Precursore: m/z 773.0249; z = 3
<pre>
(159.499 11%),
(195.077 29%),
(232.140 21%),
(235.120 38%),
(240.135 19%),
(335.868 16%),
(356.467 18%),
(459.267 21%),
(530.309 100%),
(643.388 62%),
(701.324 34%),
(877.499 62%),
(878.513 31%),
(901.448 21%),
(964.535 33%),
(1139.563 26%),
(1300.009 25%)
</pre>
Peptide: QM(+15.99)EKDETVSDC(+71.04)SPHIANIGR
Match confidence: strong
Molecular formula: C93H153N29O36S2
Calculated mass: 2316.0474 Da
Intensity explained: 60%
Backbone bonds with an ion: 6 of 19
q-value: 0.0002
Protein match: F-actin-capping protein subunit beta (CAPZB, P47756)
Position in protein: 196-215
Order taken from the database: Q1-C11, P13-H14, N17-I18, G19-R20
Peak annotations: 530.31 = y5, 643.39 = y6, 877.50 = y8, 235.12 = int PH, 964.54 = y9, 459.27 = y4, 232.14 = y2

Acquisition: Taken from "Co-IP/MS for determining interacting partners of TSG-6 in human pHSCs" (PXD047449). The origin of the sample is Homo sapiens. Experimental condition: material: primary hepatic stellate cells; treatment: vehicle (PBS); time: 2 h; extract: anti-His tag co-immunoprecipitation. Digestion was done with trypsin. Acquisition details: instrument Orbitrap Fusion, fragmentation HCD.